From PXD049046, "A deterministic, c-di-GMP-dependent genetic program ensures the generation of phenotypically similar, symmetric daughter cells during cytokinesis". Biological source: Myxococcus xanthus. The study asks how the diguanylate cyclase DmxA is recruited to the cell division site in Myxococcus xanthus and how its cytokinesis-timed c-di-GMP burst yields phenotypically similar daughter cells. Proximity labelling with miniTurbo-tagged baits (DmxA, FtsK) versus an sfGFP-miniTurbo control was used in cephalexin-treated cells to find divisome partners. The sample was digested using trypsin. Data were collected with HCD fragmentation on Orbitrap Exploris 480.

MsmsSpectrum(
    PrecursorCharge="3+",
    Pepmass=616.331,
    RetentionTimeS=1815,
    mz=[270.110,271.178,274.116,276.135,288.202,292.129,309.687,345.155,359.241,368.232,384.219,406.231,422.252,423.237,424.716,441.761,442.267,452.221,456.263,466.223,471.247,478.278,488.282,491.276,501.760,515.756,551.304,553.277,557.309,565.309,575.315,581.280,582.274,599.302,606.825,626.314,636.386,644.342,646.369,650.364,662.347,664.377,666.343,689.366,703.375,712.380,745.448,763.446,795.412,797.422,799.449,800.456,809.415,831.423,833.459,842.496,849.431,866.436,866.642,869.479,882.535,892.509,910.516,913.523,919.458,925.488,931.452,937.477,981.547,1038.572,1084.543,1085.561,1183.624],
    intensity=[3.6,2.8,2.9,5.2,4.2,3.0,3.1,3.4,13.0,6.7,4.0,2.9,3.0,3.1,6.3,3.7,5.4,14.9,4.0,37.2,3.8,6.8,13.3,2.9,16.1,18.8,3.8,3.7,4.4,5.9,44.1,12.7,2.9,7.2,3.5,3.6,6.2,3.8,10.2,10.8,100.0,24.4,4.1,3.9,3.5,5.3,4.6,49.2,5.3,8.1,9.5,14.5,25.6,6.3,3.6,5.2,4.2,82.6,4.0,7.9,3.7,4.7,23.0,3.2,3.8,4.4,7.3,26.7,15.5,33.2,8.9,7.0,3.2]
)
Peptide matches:
#1 IGAVHSVVFAGFSSEALR (99%)
Elemental formula: C84H131N23O24
Intensity explained: 64%
Precursor neutral mass: 1845.971 Da
Residues the ladder does not order: I1-H5, L17-R18
Ion assignments:
y(6)	662.347
y(8)	866.436
b(8)	763.446
y(5)	575.315
b(11)	1038.572
y(9)	937.477
y(7)	809.415
b(7)	664.377
b(9)	910.516
b(10)	981.547
y(4)	488.282
y(3)	359.241
b(7)-H2O	646.369
y(10)	1084.543
b(5)	478.278
y(8)-H2O++	424.716
a(7)	636.386
b(6)	565.309
int. FAG	276.135
b(9)-H2O	892.509
y(5)-H2O	557.309
y(2)	288.202
y(9)-H2O	919.458
y(6)-H2O	644.342
int. VHSV	423.237
int. GFS	292.129
int. GFS-H2O	274.116
b(10)++	491.276
y(2)-NH3	271.178